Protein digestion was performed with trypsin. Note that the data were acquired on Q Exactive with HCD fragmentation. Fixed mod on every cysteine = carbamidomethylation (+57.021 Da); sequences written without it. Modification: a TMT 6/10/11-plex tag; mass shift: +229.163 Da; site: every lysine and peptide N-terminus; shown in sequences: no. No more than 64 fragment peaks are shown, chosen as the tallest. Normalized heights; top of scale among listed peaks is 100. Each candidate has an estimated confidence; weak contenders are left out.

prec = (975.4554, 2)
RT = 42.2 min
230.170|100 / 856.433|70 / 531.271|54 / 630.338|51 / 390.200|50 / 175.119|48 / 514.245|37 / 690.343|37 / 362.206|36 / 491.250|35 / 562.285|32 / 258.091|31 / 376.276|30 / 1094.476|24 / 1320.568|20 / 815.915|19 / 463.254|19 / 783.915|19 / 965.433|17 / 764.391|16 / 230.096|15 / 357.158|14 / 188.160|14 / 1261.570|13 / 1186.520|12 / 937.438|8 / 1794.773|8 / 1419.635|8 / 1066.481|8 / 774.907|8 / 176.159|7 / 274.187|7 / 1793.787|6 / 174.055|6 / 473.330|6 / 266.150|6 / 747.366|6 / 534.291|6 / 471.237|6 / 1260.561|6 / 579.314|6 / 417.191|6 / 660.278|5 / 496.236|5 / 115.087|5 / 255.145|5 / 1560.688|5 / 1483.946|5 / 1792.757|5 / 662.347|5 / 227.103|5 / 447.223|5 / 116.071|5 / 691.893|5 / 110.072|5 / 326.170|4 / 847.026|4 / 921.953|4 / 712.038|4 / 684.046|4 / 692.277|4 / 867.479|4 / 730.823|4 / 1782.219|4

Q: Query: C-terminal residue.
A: Residue: arginine (R).

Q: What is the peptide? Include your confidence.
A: CTAQGW(diox)EPEVPCVR (prob. 0.90)

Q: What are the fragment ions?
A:
175.119	y1
227.103	EP internal
230.096	PC-CO internal
230.170	intact tag
258.091	PC internal
274.187	y2
326.170	PEV internal
357.158	VPC internal
362.206	a1
390.200	b1
417.191	y3-NH3
463.254	a2
491.250	b2
514.245	y4-NH3
531.271	y4
534.291	a3
562.285	b3
630.338	y5
662.347	a4
690.343	b4
747.366	b5
856.433	y7
937.438	a6
965.433	b6
1066.481	a7
1094.476	b7
1186.520	y9-NH3
1260.561	y10
1320.568	b9
1419.635	b10

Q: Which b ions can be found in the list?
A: b1, b2, b3, b4, b5, b6, b7, b9 and b10.

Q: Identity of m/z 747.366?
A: It is b5 at m/z 747.366: the first 5 residues (CTAQG), charge 1+.

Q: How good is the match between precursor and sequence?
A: Since the calculated m/z is 975.4560, the error works out to -0.6 ppm.